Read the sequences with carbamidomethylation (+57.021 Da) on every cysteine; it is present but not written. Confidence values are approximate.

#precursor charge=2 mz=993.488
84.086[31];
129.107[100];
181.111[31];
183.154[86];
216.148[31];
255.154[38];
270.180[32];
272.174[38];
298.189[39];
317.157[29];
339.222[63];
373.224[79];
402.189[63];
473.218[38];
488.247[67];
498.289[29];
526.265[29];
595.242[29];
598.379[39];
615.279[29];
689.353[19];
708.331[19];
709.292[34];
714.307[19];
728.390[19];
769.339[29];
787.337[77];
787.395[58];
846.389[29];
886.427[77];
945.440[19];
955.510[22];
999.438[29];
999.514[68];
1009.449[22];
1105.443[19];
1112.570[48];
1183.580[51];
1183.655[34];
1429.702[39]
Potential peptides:
- MKPLSDMALIVPSDDTPR [near certain]
PTMs: none
Molecular formula: C85H144N22O28S2
Share of listed intensity explained: 38%
Residues whose order the peaks leave open: M1-S5, D6-M7, P12-D14, P17-R18
Interpreted peaks:
84.086[31] unassigned;
129.107[100] unassigned;
181.111[31] unassigned;
183.154[86] unassigned;
216.148[31] unassigned;
255.154[38] y2-17;
270.180[32] unassigned;
272.174[38] y2;
298.189[39] unassigned;
317.157[29] unassigned;
339.222[63] unassigned;
373.224[79] y3;
402.189[63] unassigned;
473.218[38] unassigned;
488.247[67] y4;
498.289[29] unassigned;
526.265[29] unassigned;
595.242[29] unassigned;
598.379[39] unassigned;
615.279[29] internal PLSDMA;
689.353[19] unassigned;
708.331[19] unassigned;
709.292[34] unassigned;
714.307[19] unassigned;
728.390[19] unassigned;
769.339[29] y7-18;
787.337[77] y7;
787.395[58] unassigned;
846.389[29] unassigned;
886.427[77] y8;
945.440[19] unassigned;
955.510[22] unassigned;
999.438[29] unassigned;
999.514[68] y9;
1009.449[22] unassigned;
1105.443[19] unassigned;
1112.570[48] y10;
1183.580[51] unassigned;
1183.655[34] y11;
1429.702[39] y13

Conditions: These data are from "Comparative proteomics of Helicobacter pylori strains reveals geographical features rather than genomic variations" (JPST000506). Conditions of this sample: organism: Helicobacter pylori. The proteins underwent trypsin digestion.